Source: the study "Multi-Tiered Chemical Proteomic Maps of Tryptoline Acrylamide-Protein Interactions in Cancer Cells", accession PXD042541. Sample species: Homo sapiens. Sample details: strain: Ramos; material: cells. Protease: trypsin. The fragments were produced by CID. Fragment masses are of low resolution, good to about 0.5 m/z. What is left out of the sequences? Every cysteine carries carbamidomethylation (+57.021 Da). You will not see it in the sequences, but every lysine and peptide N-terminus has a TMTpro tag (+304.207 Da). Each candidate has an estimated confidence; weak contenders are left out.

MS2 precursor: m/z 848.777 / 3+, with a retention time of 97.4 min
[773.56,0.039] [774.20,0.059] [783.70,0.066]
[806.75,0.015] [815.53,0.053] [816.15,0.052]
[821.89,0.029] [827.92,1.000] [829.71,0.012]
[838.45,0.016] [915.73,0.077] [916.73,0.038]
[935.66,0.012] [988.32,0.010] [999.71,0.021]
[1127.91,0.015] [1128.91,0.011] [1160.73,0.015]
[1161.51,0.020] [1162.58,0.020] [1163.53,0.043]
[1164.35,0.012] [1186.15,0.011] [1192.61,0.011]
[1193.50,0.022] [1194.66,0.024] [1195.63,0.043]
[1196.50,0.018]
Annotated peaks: 773.56 = y(14)(2+), 815.53 = b(11)(2+), 915.73 = y(9), 916.73 = y(9) 13C, 999.71 = b(6)
Possible sequences:
1) TSM[Oxidation]TEEYRVPDGMVGLIIGR, 90%
Modified residues: oxidation on M3; Formula: C103[13C]7H183N27[15N]2O35S2; Calculated mass: 2543.3048 Da; Bonds covered: 2 of 19; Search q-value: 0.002; From protein: Far upstream element-binding protein 2 (KHSRP, Q92945); Residues: 143-162; Organism: Homo sapiens; Order not shown by the fragments: T1-E6, Y7-D11, G12-R20